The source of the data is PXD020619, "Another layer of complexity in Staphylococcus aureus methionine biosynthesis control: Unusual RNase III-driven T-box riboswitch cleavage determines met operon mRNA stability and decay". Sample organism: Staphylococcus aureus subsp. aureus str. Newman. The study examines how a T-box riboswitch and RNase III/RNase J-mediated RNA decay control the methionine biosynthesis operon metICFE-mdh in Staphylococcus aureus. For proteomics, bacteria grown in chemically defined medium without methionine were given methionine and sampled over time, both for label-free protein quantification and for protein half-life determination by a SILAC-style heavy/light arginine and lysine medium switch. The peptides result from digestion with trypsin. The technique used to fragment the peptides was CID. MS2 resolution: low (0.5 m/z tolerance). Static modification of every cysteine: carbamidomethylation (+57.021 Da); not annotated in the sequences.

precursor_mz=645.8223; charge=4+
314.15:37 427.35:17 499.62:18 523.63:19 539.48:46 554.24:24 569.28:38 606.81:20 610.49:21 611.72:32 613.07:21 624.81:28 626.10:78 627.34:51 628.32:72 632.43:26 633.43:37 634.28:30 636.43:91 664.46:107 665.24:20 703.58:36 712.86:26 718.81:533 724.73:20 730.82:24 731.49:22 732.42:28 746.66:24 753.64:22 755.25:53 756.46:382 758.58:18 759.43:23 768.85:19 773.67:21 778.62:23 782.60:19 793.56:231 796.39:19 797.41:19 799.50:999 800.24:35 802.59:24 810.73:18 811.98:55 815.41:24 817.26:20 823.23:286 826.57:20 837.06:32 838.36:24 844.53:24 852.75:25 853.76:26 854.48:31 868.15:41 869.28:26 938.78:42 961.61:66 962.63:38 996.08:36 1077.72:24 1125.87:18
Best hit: LAEIYDGDTSKVELAGVLHDFCK
Confidence: 0.99
Runners-up: -
PTMs: only the fixed ones; Molecular formula: C114H178N28O38S; Theoretical neutral mass: 2579.2578 Da; Cleavages seen: 5 of 22; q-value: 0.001; Protein's organism: Staphylococcus aureus; Measured neutral mass: 2579.260 Da
Marked peaks: 799.50 (y21+++); 718.81 (y19+++); 756.46 (y20+++); 823.23 (y22+++ or b16-H2O++); 664.46 (y18+++); 569.28 (y4); 314.15 (b3); 996.08 (y18++); 1077.72 (y19++)